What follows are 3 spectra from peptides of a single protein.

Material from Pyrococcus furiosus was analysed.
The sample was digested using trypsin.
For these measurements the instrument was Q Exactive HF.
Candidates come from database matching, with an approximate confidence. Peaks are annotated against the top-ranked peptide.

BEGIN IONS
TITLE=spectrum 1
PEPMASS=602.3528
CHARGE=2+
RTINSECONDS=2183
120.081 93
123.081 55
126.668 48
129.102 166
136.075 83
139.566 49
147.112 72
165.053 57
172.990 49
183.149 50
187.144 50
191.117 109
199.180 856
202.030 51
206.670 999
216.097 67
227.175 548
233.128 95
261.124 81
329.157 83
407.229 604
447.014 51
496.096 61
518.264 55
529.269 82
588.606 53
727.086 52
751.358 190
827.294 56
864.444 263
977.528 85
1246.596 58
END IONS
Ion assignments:
  147.112 y1 +K
  407.229 y3 +PY
  751.358 y6 +NTE
  864.444 y7 +I
  977.528 y8 +I
  227.175 b2 +LL
  129.102 y1-H2O
  518.264 y4-H2O
  199.180 a2
  216.097 internal NT
  233.128 internal PY-CO
  261.124 internal PY
  136.075 imm. Y
Proposed peptides: {"LLIINTEPYK": 0.99}

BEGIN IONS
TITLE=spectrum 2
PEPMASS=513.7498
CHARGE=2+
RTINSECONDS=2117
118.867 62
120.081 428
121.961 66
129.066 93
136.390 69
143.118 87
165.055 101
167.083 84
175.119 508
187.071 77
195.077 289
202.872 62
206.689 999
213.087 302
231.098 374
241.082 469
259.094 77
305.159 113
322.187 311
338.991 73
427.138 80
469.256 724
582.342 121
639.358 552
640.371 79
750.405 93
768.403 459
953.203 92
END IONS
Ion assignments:
  175.119 y1 +R
  322.187 y2 +F
  469.256 y3 +F
  582.342 y4 +L
  639.358 y5 +G
  768.403 y6 +E
  259.094 b2 +EE
  305.159 y2-NH3
  241.082 b2-H2O
  231.098 a2
  187.071 internal EG
  120.081 imm. F
Proposed peptides: {"EEEGLFFR": 0.99}

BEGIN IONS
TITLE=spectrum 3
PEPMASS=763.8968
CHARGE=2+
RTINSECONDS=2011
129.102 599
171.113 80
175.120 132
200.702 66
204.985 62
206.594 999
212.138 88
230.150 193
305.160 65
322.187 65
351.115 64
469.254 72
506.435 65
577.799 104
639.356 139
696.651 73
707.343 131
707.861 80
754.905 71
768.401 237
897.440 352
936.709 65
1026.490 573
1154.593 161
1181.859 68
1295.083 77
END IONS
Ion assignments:
  175.120 y1 +R
  322.187 y2 +F
  469.254 y3 +F
  639.356 y5 +GL
  768.401 y6 +E
  897.440 y7 +E
  1026.490 y8 +E
  1154.593 y9 +K
  577.799 y9(2+)
  707.343 y12(2+) +GTT
  171.113 b2 +IG
  305.160 y2-NH3
  754.905 precursor-H2O(2+)
  212.138 internal TK-H2O
  230.150 internal TK
Proposed peptides: {"IGTTKEEEGLFFR": 0.99}

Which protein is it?
DNA helicase (PFDSM3638_09290, A0A5C0XT38).

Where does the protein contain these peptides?
IGTTKEEEGLFFR (203-215), EEEGLFFR (208-215), LLIINTEPYK (347-356).

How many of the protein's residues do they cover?
They cover 23 of 441 residues (5%).